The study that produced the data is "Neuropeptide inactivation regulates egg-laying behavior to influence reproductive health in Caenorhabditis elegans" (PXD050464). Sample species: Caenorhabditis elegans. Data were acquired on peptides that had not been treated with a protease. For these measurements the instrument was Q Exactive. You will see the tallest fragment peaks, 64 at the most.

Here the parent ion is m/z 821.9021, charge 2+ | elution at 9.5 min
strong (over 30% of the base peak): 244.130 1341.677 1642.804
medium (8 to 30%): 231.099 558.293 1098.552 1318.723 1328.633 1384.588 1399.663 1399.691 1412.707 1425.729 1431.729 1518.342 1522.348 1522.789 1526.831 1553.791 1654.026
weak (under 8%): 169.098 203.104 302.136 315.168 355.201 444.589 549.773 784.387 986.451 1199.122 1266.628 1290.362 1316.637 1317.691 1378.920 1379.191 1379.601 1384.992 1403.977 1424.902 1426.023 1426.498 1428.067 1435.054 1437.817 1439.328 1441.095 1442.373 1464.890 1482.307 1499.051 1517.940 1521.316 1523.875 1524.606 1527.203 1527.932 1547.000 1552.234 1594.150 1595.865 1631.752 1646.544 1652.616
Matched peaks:
203.104 → a(2)
231.099 → b(2)
244.130 → y(3)
302.136 → b(3)
315.168 → y(4)
355.201 → internal PEK
549.773 → y(11)-NH3²⁺
558.293 → y(6)
784.387 → b(7)
986.451 → b(9)
1098.552 → y(11)-NH3
1328.633 → b(12)
1341.677 → y(13)
1412.707 → y(14)
1642.804 → parent
Top hit: TEAPEKQSDVKDAPAG
Probability correct: 90%
Modified residues: none
Chemical formula: C68H111N19O28
Error: +3.1 ppm
Cleavages seen: 7 of 15
Observed mass: 1641.790 Da
Order taken from the database: T1-E2, P4-Q7, S8-D9, K11-D12, P14-G16